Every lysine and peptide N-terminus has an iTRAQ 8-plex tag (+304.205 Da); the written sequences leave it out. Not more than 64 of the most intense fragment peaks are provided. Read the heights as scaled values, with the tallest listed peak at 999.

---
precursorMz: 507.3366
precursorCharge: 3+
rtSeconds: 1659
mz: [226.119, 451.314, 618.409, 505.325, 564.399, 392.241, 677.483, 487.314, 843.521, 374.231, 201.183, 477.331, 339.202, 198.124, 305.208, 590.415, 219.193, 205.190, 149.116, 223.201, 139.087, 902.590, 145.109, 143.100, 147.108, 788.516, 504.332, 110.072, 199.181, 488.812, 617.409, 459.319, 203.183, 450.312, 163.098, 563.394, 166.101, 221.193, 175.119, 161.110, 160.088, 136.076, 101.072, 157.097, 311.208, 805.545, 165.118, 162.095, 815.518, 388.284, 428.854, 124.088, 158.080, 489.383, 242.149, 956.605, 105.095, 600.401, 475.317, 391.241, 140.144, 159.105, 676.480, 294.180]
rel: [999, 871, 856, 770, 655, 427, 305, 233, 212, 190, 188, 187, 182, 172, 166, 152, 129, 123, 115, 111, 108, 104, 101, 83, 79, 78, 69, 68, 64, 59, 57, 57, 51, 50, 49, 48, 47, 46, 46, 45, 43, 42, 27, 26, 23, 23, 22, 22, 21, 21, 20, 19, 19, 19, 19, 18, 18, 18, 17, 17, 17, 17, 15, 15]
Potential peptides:
#1 SIIPQIIK [50%]
#2 SLLPQLLK [50%]
The sequence fits with Ile and with Leu.
Measured neutral mass: 1518.988 Da
Peak identities, assuming the first: 101.072 Q immonium, 198.124 internal-PQ-CO, 226.119 internal-PQ, 242.149 internal-QI, 339.202 internal-IPQ, 392.241 b1, 451.314 y1, 477.331 a2, 487.314 b2-H2O, 505.325 b2, 564.399 y2, 590.415 a3, 600.401 b3-H2O, 618.409 b3, 677.483 y3, 788.516 y4-NH3, 805.545 y4, 843.521 b5, 902.590 y5, 956.605 b6

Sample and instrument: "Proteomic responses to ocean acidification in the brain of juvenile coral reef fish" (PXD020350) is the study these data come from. organism=Acanthochromis polyacanthus. Experimental condition: material: whole brain; time: juvenile, 5 weeks old; extract: protein, tryptic peptides, SCX fractionated; mixed channels: control and elevated CO2 (short-term, long-term, inter-generational) for sensitive and tolerant parental phenotypes. Proteins were digested with trypsin. Instrument used: Q Exactive HF.